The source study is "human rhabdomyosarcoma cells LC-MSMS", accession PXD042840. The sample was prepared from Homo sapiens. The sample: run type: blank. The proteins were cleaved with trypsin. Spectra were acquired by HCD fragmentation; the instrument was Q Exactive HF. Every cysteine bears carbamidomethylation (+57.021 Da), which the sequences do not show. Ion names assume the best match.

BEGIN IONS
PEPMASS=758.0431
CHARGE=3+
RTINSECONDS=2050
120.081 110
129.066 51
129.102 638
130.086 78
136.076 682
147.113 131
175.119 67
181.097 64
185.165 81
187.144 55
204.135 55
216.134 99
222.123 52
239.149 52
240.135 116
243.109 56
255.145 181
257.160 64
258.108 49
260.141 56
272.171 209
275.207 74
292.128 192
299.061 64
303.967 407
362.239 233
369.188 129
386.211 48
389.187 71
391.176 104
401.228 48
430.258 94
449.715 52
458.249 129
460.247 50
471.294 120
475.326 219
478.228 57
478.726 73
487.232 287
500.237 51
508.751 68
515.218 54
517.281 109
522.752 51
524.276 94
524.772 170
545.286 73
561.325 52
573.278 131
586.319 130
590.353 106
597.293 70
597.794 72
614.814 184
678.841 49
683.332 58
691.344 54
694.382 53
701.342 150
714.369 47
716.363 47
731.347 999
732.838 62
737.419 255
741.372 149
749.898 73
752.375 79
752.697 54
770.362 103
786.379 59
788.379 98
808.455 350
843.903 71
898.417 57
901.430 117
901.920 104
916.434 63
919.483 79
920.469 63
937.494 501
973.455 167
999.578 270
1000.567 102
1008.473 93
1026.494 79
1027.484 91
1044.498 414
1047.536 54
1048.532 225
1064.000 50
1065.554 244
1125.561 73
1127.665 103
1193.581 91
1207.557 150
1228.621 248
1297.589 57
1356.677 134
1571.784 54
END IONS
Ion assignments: 147.113 (y1 +K), 275.207 (y2 +K), 362.239 (y3 +S), 475.326 (y4 +I), 590.353 (y5 +D), 737.419 (y6 +F), 808.455 (y7 +A), 937.494 (y8 +E), 1065.554 (y9 +Q), 1228.621 (y10 +Y), 614.814 (y10 2+), 1356.677 (y12 +GA), 678.841 (y12 2+), 1571.784 (y14 +SQ), 786.379 (y14 2+), 843.903 (y15 2+ +N(+0.98)), 1008.473 (y18 2+ +TID), 257.160 (b2 +KQ), 471.294 (b4 +TI), 586.319 (b5 +D), 701.342 (b6 +N(+0.98)), 788.379 (b7 +S), 916.434 (b8 +Q), 973.455 (b9 +G), 487.232 (b9 2+), 1044.498 (b10 +A), 522.752 (b10 2+), 1207.557 (b11 +Y), 732.838 (b13 2+ +QE), 129.102 (y1-H2O), 130.086 (y1-NH3), 919.483 (y8-H2O), 920.469 (y8-NH3), 460.247 (y8-H2O 2+), 1047.536 (y9-H2O), 1048.532 (y9-NH3), 524.276 (y9-H2O 2+), 524.772 (y9-NH3 2+), 1064.000 (y19-NH3 2+), 239.149 (b2-H2O), 240.135 (b2-NH3), 120.081 (b2-H2O 2+), 683.332 (b6-H2O), 770.362 (b7-H2O), 898.417 (b8-H2O), 449.715 (b8-H2O 2+), 478.228 (b9-H2O 2+), 478.726 (b9-NH3 2+), 1026.494 (b10-H2O), 752.375 (parent-NH3 3+), 129.066 (internal GA), 216.134 (internal SK), 258.108 (internal QE), 292.128 (internal YQ), 136.076 (immonium Y)
Leading candidate: KQTIDN(+0.98)SQGAYQEAFDISKK 99%
Chemical formula: C98H154N26O36 | Share of listed intensity explained: 61% | Bonds covered: 17 of 19 | Stretches of unproven order: K1-Q2, T3-I4